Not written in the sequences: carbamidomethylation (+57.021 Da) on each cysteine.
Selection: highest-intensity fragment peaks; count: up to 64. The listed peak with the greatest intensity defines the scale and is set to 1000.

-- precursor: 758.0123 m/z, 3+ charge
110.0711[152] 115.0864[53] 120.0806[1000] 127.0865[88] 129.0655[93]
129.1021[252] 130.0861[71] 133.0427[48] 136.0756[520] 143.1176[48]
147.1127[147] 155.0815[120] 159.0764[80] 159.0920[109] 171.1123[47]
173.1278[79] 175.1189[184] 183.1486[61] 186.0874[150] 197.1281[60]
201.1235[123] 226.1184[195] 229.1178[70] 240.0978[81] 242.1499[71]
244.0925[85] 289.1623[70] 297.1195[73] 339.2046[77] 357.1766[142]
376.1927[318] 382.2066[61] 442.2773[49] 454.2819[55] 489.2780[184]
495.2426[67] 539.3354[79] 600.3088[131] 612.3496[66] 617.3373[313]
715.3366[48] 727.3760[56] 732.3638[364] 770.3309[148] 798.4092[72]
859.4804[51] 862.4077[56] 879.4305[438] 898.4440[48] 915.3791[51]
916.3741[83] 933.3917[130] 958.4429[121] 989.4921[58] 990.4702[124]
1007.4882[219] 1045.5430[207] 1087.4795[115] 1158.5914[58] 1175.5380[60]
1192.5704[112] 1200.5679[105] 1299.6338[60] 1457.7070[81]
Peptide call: GPLNGDTDYFGQQFDQLSNR [0.99]
Mods: none; Molecular formula: C98H142N28O35; Precursor error: -1.8 ppm; Intensity explained: 65%; Backbone bonds with an ion: 13 of 19; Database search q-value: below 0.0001; Source protein: Disabled homolog 2 (Dab2, P98078); Taxon: Mus musculus; Neutral mass: 2271.015 Da
Fragment assignments: 120.0806 = immonium F; 127.0865 = a2; 136.0756 = immonium Y; 155.0815 = b2; 173.1278 = LS-CO internal; 175.1189 = y1; 186.0874 = GQ internal; 201.1235 = LS internal; 242.1499 = QL internal; 244.0925 = DQ internal; 289.1623 = y2; 357.1766 = DQL internal; 376.1927 = y3; 382.2066 = b4; 489.2780 = y4; 495.2426 = y8-H2O++; 600.3088 = y5-NH3; 617.3373 = y5; 715.3366 = y6-NH3; 732.3638 = y6; 770.3309 = b8; 862.4077 = y7-NH3; 879.4305 = y7; 915.3791 = b9-H2O; 916.3741 = b9-NH3; 933.3917 = b9; 990.4702 = y8-NH3; 1007.4882 = y8; 1175.5380 = y10-NH3; 1192.5704 = y10

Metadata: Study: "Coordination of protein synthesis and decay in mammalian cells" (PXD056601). The sample originates from Mus musculus. Proteolysis: trypsin. Spectra were recorded on Orbitrap Exploris 480 using HCD fragmentation.